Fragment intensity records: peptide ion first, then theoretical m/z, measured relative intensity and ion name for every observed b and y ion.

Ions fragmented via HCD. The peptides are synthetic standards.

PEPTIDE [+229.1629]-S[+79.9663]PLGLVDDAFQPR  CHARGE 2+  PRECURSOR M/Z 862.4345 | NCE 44
175.119 20 y1
272.172 44 y2
397.169 33 b1
400.230 8 y3
547.299 9 y4
607.305 5 b3
618.336 100 y5
664.327 9 b4
733.363 46 y6
777.411 10 b5
848.390 8 y7
947.458 9 y8
1060.542 5 y9
1117.564 16 y10
1230.648 5 y11
1327.700 16 y12

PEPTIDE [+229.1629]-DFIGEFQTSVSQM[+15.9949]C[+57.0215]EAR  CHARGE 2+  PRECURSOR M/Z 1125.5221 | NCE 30
175.119 24 y1
246.156 37 y2
345.197 95 b1
375.199 8 y3
492.266 76 b2
535.229 11 y4
605.350 100 b3
662.371 32 b4
682.265 8 y5
791.414 82 b5
897.355 27 y7
938.482 37 b6
996.424 8 y8
1066.541 38 b7
1083.456 10 y9
1167.588 24 b8
1184.503 18 y10
1254.620 17 b9
1312.562 14 y11
1353.689 21 b10
1440.721 11 b11
1459.630 19 y12
1568.779 7 b12
1645.694 23 y14
1758.779 6 y15
1905.847 7 y16

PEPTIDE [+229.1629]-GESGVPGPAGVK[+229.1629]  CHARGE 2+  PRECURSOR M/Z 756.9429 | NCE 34
287.192 2 b1
376.276 25 y1
416.234 10 b2
427.768 5 y7 2+
475.344 4 y2
503.266 6 b3
532.366 13 y3
560.288 22 b4
659.356 82 b5
700.456 11 y5
813.430 6 b7
854.530 100 y7
981.520 5 b9
1010.620 4 y9
1038.542 5 b10
1097.652 5 y10
1137.610 6 b11